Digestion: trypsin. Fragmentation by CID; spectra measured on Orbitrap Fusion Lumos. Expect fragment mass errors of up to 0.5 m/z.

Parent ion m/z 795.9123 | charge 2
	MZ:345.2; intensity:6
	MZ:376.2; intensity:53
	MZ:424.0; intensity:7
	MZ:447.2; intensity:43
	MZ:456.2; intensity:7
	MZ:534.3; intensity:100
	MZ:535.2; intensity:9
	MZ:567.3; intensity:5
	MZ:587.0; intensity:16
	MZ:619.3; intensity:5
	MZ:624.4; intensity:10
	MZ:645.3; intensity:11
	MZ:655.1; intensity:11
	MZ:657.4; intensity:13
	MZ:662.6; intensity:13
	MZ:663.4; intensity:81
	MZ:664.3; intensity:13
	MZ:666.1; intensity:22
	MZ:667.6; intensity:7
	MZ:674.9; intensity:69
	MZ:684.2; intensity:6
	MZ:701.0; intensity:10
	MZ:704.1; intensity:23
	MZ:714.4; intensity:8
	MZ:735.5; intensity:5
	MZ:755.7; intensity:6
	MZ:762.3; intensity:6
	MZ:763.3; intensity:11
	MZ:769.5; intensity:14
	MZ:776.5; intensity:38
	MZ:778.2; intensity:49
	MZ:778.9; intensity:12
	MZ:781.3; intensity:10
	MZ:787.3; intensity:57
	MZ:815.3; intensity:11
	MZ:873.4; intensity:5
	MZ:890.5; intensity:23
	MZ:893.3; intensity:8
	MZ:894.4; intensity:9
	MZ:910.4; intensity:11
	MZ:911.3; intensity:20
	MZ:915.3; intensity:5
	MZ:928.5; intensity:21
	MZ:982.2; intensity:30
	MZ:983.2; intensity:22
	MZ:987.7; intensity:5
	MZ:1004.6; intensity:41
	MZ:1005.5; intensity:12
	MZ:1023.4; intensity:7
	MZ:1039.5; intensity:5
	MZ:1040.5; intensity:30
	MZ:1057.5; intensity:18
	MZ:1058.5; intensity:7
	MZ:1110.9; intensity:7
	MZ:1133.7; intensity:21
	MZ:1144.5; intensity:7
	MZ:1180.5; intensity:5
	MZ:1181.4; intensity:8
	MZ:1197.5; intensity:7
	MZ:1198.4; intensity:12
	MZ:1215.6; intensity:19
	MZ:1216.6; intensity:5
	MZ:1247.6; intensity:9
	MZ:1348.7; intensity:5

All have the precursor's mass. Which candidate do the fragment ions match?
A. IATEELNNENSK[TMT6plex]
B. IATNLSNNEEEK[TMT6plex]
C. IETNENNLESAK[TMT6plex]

C - IETNENNLESAK[TMT6plex].

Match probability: 99%
Peak assignments:
376.2: y1
447.2: y2
534.3: y3
663.4: y4
776.5: y5
890.5: y6
1004.6: y7
1133.7: y8
567.3: y8^2+
1247.6: y9
624.4: y9^2+
1348.7: y10
674.9: y10^2+
815.3: b7
928.5: b8
1057.5: b9
1144.5: b10
1215.6: b11
645.3: y4-H2O
873.4: y6-NH3
684.2: b6-NH3
910.4: b8-H2O
911.3: b8-NH3
1039.5: b9-H2O
1040.5: b9-NH3
1197.5: b11-H2O
1198.4: b11-NH3
787.3: prec-H2O^2+
535.2: y3 iso1
664.3: y4 iso1
1005.5: y7 iso1
1058.5: b9 iso1
1216.6: b11 iso1